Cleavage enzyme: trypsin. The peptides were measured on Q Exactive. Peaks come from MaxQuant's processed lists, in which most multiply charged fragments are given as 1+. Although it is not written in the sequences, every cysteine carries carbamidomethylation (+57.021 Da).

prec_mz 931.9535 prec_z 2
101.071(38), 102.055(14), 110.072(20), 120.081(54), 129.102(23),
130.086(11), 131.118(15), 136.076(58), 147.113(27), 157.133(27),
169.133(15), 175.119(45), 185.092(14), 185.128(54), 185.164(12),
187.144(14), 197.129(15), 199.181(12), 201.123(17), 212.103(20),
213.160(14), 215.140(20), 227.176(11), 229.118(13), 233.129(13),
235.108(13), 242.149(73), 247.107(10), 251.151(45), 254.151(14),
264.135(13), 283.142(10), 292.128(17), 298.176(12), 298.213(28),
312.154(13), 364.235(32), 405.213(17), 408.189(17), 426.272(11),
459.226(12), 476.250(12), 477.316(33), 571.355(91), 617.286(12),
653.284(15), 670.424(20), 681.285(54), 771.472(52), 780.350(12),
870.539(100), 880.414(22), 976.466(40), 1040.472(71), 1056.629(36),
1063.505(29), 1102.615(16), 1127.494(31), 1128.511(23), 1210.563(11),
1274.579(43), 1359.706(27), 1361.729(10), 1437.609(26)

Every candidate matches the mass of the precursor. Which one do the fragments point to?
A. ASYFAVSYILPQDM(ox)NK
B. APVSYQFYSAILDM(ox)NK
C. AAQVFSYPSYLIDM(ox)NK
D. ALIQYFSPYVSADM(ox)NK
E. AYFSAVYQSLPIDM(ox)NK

D, i.e. ALIQYFSPYVSADM(ox)NK. The number of matched b and y ions is 2 for A, 2 for B, 2 for C, 11 for D and 3 for E.

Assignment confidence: confident, 99%
Annotated peaks: 147.113 y1; 408.189 y3; 681.285 y6; 780.350 y7; 1040.472 y9; 1127.494 y10; 1274.579 y11; 1437.609 y12; 185.128 b2; 298.213 b3; 426.272 b4; 129.102 y1-H2O; 130.086 y1-NH3; 617.286 y6-CH4SO; 1063.505 y10-CH4SO; 157.133 a2; 405.213 int. IQY; 101.071 imm Q; 120.081 imm F; 136.076 imm Y